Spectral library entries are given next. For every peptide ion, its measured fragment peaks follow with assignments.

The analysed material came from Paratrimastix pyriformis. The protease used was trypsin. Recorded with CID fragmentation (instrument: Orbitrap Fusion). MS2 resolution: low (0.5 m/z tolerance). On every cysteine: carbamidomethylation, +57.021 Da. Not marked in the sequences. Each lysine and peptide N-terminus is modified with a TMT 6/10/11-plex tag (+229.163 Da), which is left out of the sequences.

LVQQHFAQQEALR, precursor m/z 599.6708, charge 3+
m/z: 284.22 rel_int: 41
m/z: 359.25 rel_int: 60 ann: y3
m/z: 396.37 rel_int: 49
m/z: 404.51 rel_int: 276
m/z: 418.49 rel_int: 468 ann: b5^2
m/z: 442.30 rel_int: 45 ann: b2
m/z: 478.03 rel_int: 141
m/z: 484.18 rel_int: 63
m/z: 488.18 rel_int: 41 ann: y4
m/z: 492.00 rel_int: 308 ann: b6^2
m/z: 527.45 rel_int: 182 ann: b7^2
m/z: 550.08 rel_int: 42
m/z: 550.70 rel_int: 92 ann: y9^2
m/z: 568.25 rel_int: 1000
m/z: 569.30 rel_int: 99
m/z: 570.34 rel_int: 67
m/z: 578.28 rel_int: 48
m/z: 578.98 rel_int: 39
m/z: 588.49 rel_int: 75
m/z: 591.31 rel_int: 196 ann: b8^2
m/z: 594.06 rel_int: 169 ann: p-H2O^3
m/z: 616.17 rel_int: 59
m/z: 655.54 rel_int: 50 ann: b9^2
m/z: 698.32 rel_int: 239 ann: b4
m/z: 699.38 rel_int: 92 ann: b4+i
m/z: 714.32 rel_int: 66
m/z: 715.33 rel_int: 101
m/z: 720.10 rel_int: 93 ann: b10^2
m/z: 742.75 rel_int: 63
m/z: 743.63 rel_int: 99
m/z: 744.44 rel_int: 105 ann: y6
m/z: 745.38 rel_int: 63 ann: y6+i
m/z: 755.80 rel_int: 59
m/z: 802.22 rel_int: 53
m/z: 815.43 rel_int: 340 ann: y7
m/z: 816.46 rel_int: 135 ann: y7+i
m/z: 821.30 rel_int: 70
m/z: 835.44 rel_int: 47 ann: b5
m/z: 962.52 rel_int: 137 ann: y8
m/z: 963.54 rel_int: 148
Confidence: 99%

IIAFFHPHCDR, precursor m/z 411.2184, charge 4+
m/z: 175.19 rel_int: 19 ann: y1
m/z: 214.72 rel_int: 45
m/z: 235.18 rel_int: 42
m/z: 264.36 rel_int: 20
m/z: 268.28 rel_int: 17
m/z: 285.22 rel_int: 87 ann: y4-H2O^2
m/z: 315.26 rel_int: 23 ann: a1
m/z: 320.29 rel_int: 26
m/z: 323.57 rel_int: 66
m/z: 343.08 rel_int: 452 ann: y5^2
m/z: 344.21 rel_int: 25
m/z: 372.62 rel_int: 344 ann: y8^3
m/z: 388.99 rel_int: 25
m/z: 389.63 rel_int: 37
m/z: 390.37 rel_int: 20
m/z: 393.13 rel_int: 23
m/z: 396.30 rel_int: 227 ann: y9^3
m/z: 398.30 rel_int: 73
m/z: 402.29 rel_int: 128 ann: b5-H2O^2 or y6-H2O^2
m/z: 405.19 rel_int: 20
m/z: 432.23 rel_int: 35 ann: y3-H2O
m/z: 450.22 rel_int: 59 ann: y3
m/z: 455.25 rel_int: 22
m/z: 456.35 rel_int: 448 ann: b2
m/z: 457.41 rel_int: 79 ann: b2+i
m/z: 479.87 rel_int: 62 ann: b6^2
m/z: 484.81 rel_int: 572 ann: y7^2
m/z: 490.06 rel_int: 24
m/z: 510.91 rel_int: 103
m/z: 526.46 rel_int: 19
m/z: 527.42 rel_int: 408 ann: b3
m/z: 528.42 rel_int: 48
m/z: 558.38 rel_int: 1000 ann: y8^2
m/z: 559.72 rel_int: 26
m/z: 587.23 rel_int: 41 ann: y4
m/z: 593.84 rel_int: 549 ann: y9^2
m/z: 596.92 rel_int: 27 ann: b8^2
m/z: 674.45 rel_int: 52 ann: b4
m/z: 684.34 rel_int: 198 ann: y5
m/z: 821.42 rel_int: 26
Confidence: 99%

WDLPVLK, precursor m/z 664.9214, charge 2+
m/z: 230.23 rel_int: 120
m/z: 376.32 rel_int: 158 ann: y1
m/z: 388.32 rel_int: 35 ann: a1
m/z: 416.24 rel_int: 112 ann: b1
m/z: 421.15 rel_int: 18
m/z: 433.21 rel_int: 17
m/z: 434.34 rel_int: 18
m/z: 478.38 rel_int: 16
m/z: 489.39 rel_int: 157 ann: y2
m/z: 530.25 rel_int: 17
m/z: 531.24 rel_int: 1000 ann: b2
m/z: 532.25 rel_int: 61 ann: b2+i
m/z: 565.58 rel_int: 38
m/z: 586.39 rel_int: 18
m/z: 588.42 rel_int: 45 ann: y3
m/z: 616.39 rel_int: 43 ann: a3
m/z: 629.29 rel_int: 18
m/z: 643.03 rel_int: 19
m/z: 644.28 rel_int: 465 ann: b3
m/z: 645.35 rel_int: 37 ann: b3+i
m/z: 647.36 rel_int: 26
m/z: 656.05 rel_int: 127 ann: p-H2O^2
m/z: 685.42 rel_int: 690 ann: y4
m/z: 686.46 rel_int: 61 ann: y4+i
m/z: 741.32 rel_int: 26 ann: b4
m/z: 758.40 rel_int: 32
m/z: 784.24 rel_int: 15
m/z: 798.58 rel_int: 709 ann: y5
m/z: 800.21 rel_int: 30
m/z: 840.47 rel_int: 89 ann: b5
m/z: 895.44 rel_int: 14
m/z: 913.66 rel_int: 190 ann: y6
m/z: 953.49 rel_int: 86 ann: b6
m/z: 971.46 rel_int: 20
m/z: 1099.73 rel_int: 94
m/z: 1153.83 rel_int: 22
m/z: 1170.81 rel_int: 140
m/z: 1171.83 rel_int: 166
m/z: 1173.74 rel_int: 73
m/z: 1174.76 rel_int: 121
Confidence: 99%

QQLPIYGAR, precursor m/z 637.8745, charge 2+
m/z: 230.27 rel_int: 204
m/z: 286.12 rel_int: 111 ann: y3-NH3
m/z: 330.30 rel_int: 166 ann: a1
m/z: 358.31 rel_int: 401 ann: b1
m/z: 376.29 rel_int: 90
m/z: 449.25 rel_int: 201 ann: y4-NH3
m/z: 458.30 rel_int: 88 ann: a2
m/z: 466.27 rel_int: 130 ann: y4
m/z: 486.37 rel_int: 608 ann: b2
m/z: 521.67 rel_int: 108
m/z: 571.37 rel_int: 187 ann: a3
m/z: 578.29 rel_int: 192
m/z: 598.48 rel_int: 84
m/z: 599.43 rel_int: 1000 ann: b3
m/z: 605.77 rel_int: 185
m/z: 606.74 rel_int: 73
m/z: 616.84 rel_int: 468
m/z: 619.15 rel_int: 98
m/z: 620.25 rel_int: 487
m/z: 622.44 rel_int: 78
m/z: 629.11 rel_int: 960 ann: p-H2O^2
m/z: 659.29 rel_int: 73 ann: y6-NH3
m/z: 676.38 rel_int: 792 ann: y6
m/z: 677.27 rel_int: 83 ann: y6+i
m/z: 696.28 rel_int: 68 ann: b4
m/z: 703.29 rel_int: 66
m/z: 781.47 rel_int: 97
m/z: 789.62 rel_int: 413 ann: y7
m/z: 809.53 rel_int: 605 ann: b5
m/z: 900.38 rel_int: 97
m/z: 917.54 rel_int: 575 ann: y8
m/z: 972.56 rel_int: 304 ann: b6
m/z: 1029.54 rel_int: 159 ann: b7
m/z: 1045.61 rel_int: 258
m/z: 1100.76 rel_int: 341 ann: b8
m/z: 1116.69 rel_int: 231
m/z: 1117.67 rel_int: 222
m/z: 1118.61 rel_int: 118
m/z: 1119.69 rel_int: 535
m/z: 1120.72 rel_int: 522
Confidence: 99%

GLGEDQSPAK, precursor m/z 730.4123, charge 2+
m/z: 230.30 rel_int: 47
m/z: 287.25 rel_int: 46 ann: b1
m/z: 372.33 rel_int: 30 ann: a2
m/z: 376.27 rel_int: 75 ann: y1
m/z: 400.29 rel_int: 53 ann: b2
m/z: 457.23 rel_int: 29 ann: b3
m/z: 544.34 rel_int: 224 ann: y3
m/z: 558.30 rel_int: 28 ann: a4
m/z: 586.33 rel_int: 78 ann: b4
m/z: 589.96 rel_int: 34
m/z: 631.35 rel_int: 96 ann: y4
m/z: 655.34 rel_int: 49
m/z: 692.11 rel_int: 41
m/z: 694.79 rel_int: 42
m/z: 697.98 rel_int: 1000
m/z: 701.31 rel_int: 495 ann: b5
m/z: 702.32 rel_int: 44 ann: b5+i
m/z: 712.35 rel_int: 29
m/z: 713.40 rel_int: 39
m/z: 715.34 rel_int: 31
m/z: 721.53 rel_int: 222 ann: p-H2O^2
m/z: 741.41 rel_int: 58 ann: y5-H2O
m/z: 742.38 rel_int: 138 ann: y5-NH3
m/z: 759.41 rel_int: 234 ann: y5
m/z: 760.42 rel_int: 23 ann: y5+i
m/z: 829.35 rel_int: 86 ann: b6
m/z: 874.45 rel_int: 82 ann: y6
m/z: 888.42 rel_int: 44 ann: a7
m/z: 896.27 rel_int: 35
m/z: 898.35 rel_int: 29 ann: b7-H2O
m/z: 916.55 rel_int: 155 ann: b7
m/z: 1060.55 rel_int: 76 ann: y8
m/z: 1084.52 rel_int: 41 ann: b9
m/z: 1102.63 rel_int: 22
m/z: 1230.68 rel_int: 55
m/z: 1301.79 rel_int: 59
m/z: 1302.82 rel_int: 132
m/z: 1303.79 rel_int: 49
m/z: 1304.76 rel_int: 111
m/z: 1305.83 rel_int: 91
Confidence: 99%